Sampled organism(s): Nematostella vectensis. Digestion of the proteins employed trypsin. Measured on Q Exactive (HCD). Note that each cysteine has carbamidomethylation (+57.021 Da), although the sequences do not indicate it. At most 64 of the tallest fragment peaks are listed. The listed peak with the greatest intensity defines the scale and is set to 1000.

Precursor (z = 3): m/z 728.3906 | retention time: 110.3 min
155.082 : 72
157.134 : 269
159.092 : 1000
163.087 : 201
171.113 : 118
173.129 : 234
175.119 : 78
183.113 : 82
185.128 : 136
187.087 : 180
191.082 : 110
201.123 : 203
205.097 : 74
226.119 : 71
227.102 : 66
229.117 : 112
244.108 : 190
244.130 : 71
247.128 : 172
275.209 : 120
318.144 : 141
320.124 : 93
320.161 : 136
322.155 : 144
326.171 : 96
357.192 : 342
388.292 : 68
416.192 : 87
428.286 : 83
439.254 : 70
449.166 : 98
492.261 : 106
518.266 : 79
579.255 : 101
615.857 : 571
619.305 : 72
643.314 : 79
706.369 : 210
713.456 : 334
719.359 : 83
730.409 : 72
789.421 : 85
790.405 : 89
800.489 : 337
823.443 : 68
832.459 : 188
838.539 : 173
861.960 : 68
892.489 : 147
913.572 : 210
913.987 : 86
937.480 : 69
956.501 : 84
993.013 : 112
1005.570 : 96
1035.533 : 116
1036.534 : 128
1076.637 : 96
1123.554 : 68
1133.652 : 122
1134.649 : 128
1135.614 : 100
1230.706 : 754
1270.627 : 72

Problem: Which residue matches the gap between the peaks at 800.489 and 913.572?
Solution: Difference 113.083, in line with leucine or isoleucine (L/I) (residue mass 113.084).

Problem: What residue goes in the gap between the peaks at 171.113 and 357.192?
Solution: A residue mass of 186.079, that of tryptophan (W), matches the observed gap of 186.079.

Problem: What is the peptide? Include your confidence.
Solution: LGWYGFAGTPGYLSPEVLKK
Conf.: 0.99
Runners-up: none close

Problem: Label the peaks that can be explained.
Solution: 155.082 [int(PG)]; 159.092 [Imm-W]; 171.113 [b2]; 173.129 [int(LS-CO)]; 183.113 [int(LS-H2O)]; 201.123 [int(LS)]; 205.097 [int(GF)]; 227.102 [int(PE)]; 229.117 [int(EV)]; 244.108 [int(GW)]; 275.209 [y2]; 318.144 [int(PGY)]; 326.171 [int(PEV)]; 357.192 [b3]; 388.292 [y3]; 439.254 [int(PEVL)]; 615.857 [y11++]; 713.456 [y6]; 730.409 [y14++]; 800.489 [y7]; 823.443 [y16-H2O++]; 832.459 [y16++]; 913.572 [y8]; 913.987 [y17++]; 1035.533 [y19++]; 1076.637 [y9]; 1133.652 [y10]; 1134.649 [y10 M+1]; 1230.706 [y11]

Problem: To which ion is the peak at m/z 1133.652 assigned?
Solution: m/z 1133.652 is due to y10, that is, the last 10 residues (GYLSPEVLKK), charge 1+.

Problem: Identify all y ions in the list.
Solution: y2, y3, y6, y7, y8, y9, y10, y11, y14, y16, y17 and y19.

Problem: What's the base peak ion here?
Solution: m/z 159.092 is labelled Imm-W, which refers to the immonium ion of tryptophan.